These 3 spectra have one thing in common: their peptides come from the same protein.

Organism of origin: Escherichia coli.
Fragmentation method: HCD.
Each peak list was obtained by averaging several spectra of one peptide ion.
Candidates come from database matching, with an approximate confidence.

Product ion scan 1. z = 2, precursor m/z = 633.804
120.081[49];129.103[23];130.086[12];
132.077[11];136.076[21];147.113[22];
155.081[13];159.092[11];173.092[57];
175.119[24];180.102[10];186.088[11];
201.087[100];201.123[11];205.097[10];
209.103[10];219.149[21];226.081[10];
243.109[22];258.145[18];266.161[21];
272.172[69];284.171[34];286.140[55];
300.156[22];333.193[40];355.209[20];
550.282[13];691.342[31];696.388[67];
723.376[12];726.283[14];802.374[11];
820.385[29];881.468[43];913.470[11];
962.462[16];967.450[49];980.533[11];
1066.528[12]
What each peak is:
y1 +K 147.113
y2 +W 333.193
y6 691.342
y7 +E 820.385
y8 +F 967.450
y9 +V 1066.528
b2 +AE 201.087
b3 +V 300.156
y1-H2O 129.103
y1-NH3 130.086
y7-H2O 802.374
a2 173.092
imm(F) 120.081
imm(W) 159.092
Best match: AEVFEGTAEWK
Confidence: 0.99

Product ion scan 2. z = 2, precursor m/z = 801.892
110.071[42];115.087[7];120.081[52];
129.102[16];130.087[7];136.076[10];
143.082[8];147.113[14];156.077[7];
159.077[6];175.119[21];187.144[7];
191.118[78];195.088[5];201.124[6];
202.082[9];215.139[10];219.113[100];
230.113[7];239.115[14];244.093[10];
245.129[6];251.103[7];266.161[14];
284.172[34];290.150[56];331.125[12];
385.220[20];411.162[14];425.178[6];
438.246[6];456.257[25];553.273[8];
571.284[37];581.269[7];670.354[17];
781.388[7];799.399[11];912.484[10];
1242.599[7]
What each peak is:
y1 +K 147.113
y2 +H 284.172
y3 +T 385.220
y4 +A 456.257
y5 +N(+0.98) 571.284
y6 +V 670.354
y7 +E 799.399
y8 +L 912.484
y11 +SNE 1242.599
b2 +AF 219.113
b3 +A 290.150
y1-H2O 129.102
y1-NH3 130.087
y2-H2O 266.161
y4-H2O 438.246
y5-H2O 553.273
y7-H2O 781.388
a2 191.118
AA-CO internal 115.087
AA internal 143.082
AS internal 159.077
SN internal 202.082
AAS internal 230.113
TH internal 239.115
NE internal 244.093
SNE internal 331.125
N(+0.98)ATH internal 425.178
imm(H) 110.071
imm(F) 120.081
Best match: AFAASNELEVN(+0.98)ATHK
Confidence: 0.99

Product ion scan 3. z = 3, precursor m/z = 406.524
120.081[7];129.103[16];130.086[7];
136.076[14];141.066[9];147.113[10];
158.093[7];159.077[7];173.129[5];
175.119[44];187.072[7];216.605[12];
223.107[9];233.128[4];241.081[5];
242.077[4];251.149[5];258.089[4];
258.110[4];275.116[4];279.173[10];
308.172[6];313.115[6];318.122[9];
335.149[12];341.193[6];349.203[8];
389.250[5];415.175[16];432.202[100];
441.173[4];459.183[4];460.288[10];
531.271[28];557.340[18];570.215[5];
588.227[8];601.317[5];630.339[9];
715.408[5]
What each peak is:
y1 +R 175.119
y2 +C(+57.02) 335.149
y3 +P 432.202
y3²⁺ 216.605
y4 +V 531.271
y5 +V 630.339
b2 +AD 187.072
b5 +GSQ 459.183
b6 +E 588.227
y1-NH3 158.093
y2-NH3 318.122
y3-NH3 415.175
b4-H2O 313.115
b5-H2O 441.173
b6-H2O 570.215
a2 159.077
PC(+57.02) internal 258.089
QE internal 258.110
Best match: ADGSQEVVPC(+57.02)R
Confidence: 0.99

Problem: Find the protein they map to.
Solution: Aconitate hydratase A (acnA, P25516).

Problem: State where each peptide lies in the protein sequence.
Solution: AFAASNELEVNATHK (392-406), AEVFEGTAEWK (611-621), ADGSQEVVPCR (854-864).

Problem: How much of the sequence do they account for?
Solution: The peptides cover 37 of the 891 residues, i.e. 4%.